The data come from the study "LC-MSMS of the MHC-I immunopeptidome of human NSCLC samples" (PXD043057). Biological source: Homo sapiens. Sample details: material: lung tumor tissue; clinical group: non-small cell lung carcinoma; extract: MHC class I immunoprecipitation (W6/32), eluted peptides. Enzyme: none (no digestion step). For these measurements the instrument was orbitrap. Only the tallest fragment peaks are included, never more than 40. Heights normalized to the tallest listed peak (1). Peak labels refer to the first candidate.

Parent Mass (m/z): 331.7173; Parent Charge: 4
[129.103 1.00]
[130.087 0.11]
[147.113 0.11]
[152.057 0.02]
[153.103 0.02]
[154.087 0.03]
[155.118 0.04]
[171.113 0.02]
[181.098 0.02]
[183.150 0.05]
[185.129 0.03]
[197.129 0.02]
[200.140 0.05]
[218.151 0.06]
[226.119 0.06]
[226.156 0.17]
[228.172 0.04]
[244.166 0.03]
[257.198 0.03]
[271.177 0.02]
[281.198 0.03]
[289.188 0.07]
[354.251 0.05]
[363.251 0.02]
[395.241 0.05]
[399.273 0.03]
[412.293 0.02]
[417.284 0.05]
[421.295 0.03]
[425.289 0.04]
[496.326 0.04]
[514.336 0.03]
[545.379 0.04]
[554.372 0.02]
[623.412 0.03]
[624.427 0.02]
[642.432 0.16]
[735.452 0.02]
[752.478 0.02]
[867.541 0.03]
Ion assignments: y1 +K 147.11; y2 +A 218.15; y3 +A 289.19; y4 +K 417.28; y5 +K 545.38; y6 +P 642.43; y8 +PQ 867.54; b2 +KV 228.17; b5 +KTP 554.37; y1-H2O 129.10; y1-NH3 130.09; y2-H2O 200.14; y3-H2O 271.18; y4-H2O 399.27; int(PKK) 354.25; int(PKKA) 425.29; int(PKKAA) 496.33
Sequence: KVKTPQPKKAAK
Match confidence: 99%
Alternative assignments: none in contention
PTMs: none
Calculated monoisotopic mass: 1322.8398 Da
Share of listed intensity explained: 70%
Cleavages seen: 9 of 11
Taxon: Homo sapiens
Neutral mass: 1322.840 Da
Order not shown by the fragments: K1-V2, K3-T4